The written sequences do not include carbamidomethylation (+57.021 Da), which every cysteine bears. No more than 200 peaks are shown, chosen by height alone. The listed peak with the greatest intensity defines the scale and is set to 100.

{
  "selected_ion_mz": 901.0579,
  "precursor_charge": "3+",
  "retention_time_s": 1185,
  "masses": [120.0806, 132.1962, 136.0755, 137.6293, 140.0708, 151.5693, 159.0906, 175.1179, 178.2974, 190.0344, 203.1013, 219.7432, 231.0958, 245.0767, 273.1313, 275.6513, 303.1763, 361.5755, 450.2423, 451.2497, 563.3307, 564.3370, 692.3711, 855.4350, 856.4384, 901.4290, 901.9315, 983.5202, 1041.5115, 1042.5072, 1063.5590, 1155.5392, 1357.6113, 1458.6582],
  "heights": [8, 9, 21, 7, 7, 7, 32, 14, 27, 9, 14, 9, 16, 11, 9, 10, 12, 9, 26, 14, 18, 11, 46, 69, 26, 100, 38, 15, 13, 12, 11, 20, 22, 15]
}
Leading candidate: TENSQYYDEITSDNWYEIFQR
Assignment confidence: 99%
Formula: C120H165N29O43; Calculated monoisotopic mass: 2700.1616 Da; Mass error: -3.6 ppm; Explained intensity: 61%; Backbone bonds with an ion: 11 of 20; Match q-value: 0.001; Source protein: Uncharacterized solute-binding protein MMP1652 (MMP1652, P61618); Residues: 111-131; Protein's organism: Methanococcus maripaludis; Peptide ends: one end was not made by the enzyme; Residues the ladder does not order: T1-E2, N3-I10, S12-D13
Fragment annotation:
120.0806 imm. F
136.0755 imm. Y
159.0906 imm. W
175.1179 y1
203.1013 a2
231.0958 b2
245.0767 internal DE
303.1763 y2
450.2423 y3
451.2497 y3 isotope
563.3307 y4
564.3370 y4 isotope
692.3711 y5
855.4350 y6
856.4384 y6 isotope
1041.5115 y7
1042.5072 y7 isotope
1155.5392 y8
1357.6113 y10
1458.6582 y11

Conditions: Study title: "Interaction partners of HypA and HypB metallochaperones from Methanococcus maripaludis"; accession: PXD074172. Sample: Methanococcus maripaludis. Strep-tagged bait proteins purified on Strep-Tactin resin; bait-containing fractions combined and processed (some as gel bands); LC-MS/MS on Orbitrap Fusion Lumos. Proteins were proteolysed with trypsin. The peptides were measured on Orbitrap Fusion Lumos.